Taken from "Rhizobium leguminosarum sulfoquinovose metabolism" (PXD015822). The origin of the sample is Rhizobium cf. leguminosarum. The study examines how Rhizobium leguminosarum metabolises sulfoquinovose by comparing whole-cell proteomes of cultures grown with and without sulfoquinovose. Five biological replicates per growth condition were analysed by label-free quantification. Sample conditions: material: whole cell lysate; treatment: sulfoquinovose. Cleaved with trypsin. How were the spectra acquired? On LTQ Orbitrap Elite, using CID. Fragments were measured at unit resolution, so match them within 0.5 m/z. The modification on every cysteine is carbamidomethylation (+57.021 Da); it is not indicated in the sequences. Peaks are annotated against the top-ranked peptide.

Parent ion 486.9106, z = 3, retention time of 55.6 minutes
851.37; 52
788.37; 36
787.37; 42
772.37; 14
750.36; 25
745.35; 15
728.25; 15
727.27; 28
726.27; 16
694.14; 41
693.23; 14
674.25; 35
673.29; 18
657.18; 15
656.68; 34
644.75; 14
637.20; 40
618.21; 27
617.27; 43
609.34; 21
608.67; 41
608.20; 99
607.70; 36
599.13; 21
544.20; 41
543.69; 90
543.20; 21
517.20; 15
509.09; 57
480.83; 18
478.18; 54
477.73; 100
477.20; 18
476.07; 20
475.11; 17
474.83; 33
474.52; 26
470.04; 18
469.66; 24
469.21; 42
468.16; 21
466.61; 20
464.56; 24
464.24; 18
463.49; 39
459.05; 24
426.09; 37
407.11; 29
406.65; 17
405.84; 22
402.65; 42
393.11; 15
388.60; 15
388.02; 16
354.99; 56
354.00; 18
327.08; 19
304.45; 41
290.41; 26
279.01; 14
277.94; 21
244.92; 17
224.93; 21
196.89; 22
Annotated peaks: 393.11 (y3 +FVK); 637.20 (y5 +ED); 750.36 (y6 +I); 851.37 (y7 +T); 426.09 (y7++); 509.09 (b5); 608.20 (b6 +V); 304.45 (b6++); 354.99 (b7++ +T); 607.70 (b11++); 656.68 (b12++ +V); 224.93 (a2)
Assignment: HDGQAVTIEDFVK - near certain, 98%
Calculated monoisotopic mass: 1457.7151 Da | Error: -3.5 ppm | Backbone bonds with an ion: 7 of 12 | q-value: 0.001